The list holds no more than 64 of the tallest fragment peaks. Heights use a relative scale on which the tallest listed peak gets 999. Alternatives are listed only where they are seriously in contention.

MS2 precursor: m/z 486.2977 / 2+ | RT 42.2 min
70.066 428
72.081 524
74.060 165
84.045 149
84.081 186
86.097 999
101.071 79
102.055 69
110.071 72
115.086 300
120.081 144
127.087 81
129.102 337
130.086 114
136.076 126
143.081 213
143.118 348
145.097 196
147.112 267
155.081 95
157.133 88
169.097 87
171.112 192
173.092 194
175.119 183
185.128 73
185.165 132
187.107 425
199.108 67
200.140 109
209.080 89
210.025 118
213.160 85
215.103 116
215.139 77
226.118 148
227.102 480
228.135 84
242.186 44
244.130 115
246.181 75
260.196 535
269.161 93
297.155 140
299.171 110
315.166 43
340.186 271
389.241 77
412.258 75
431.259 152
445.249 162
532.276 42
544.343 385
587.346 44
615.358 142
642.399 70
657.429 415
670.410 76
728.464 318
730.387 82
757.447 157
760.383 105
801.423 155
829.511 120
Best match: AATAIINAVK
ID confidence: 0.99
Next best: none in contention
Modifications: none
Formula: C43H78N12O13
Calculated monoisotopic mass: 970.5811 Da
Mass error: -0.3 ppm
Cleavages seen: 7 of 9
Protein: Branched-chain amino acid ABC transporter periplasmic protein (RAM_31480, A0A9R0UBG1)
Precursor neutral mass: 970.581 Da
Cleavage: one end was not made by the enzyme
Order not shown by the fragments: N7-A8
Ion assignments: 72.081 [imm(V)], 74.060 [imm(T)], 84.081 [imm(K-17)], 86.097 [imm(L/I)], 115.086 [a2], 129.102 [y1-18], 130.086 [y1-17], 143.081 [b2], 147.112 [y1], 226.118 [b3-18], 244.130 [b3], 246.181 [y2], 297.155 [b4-18], 299.171 [internal INA], 315.166 [b4], 431.259 [y4], 544.343 [y5], 657.429 [y6], 728.464 [y7], 829.511 [y8]

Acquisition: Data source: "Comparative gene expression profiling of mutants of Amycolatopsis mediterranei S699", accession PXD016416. The sample was obtained from Amycolatopsis mediterranei S699. Experimental condition: material: cells. Peptides were generated by digestion with trypsin. Source instrument: Q Exactive.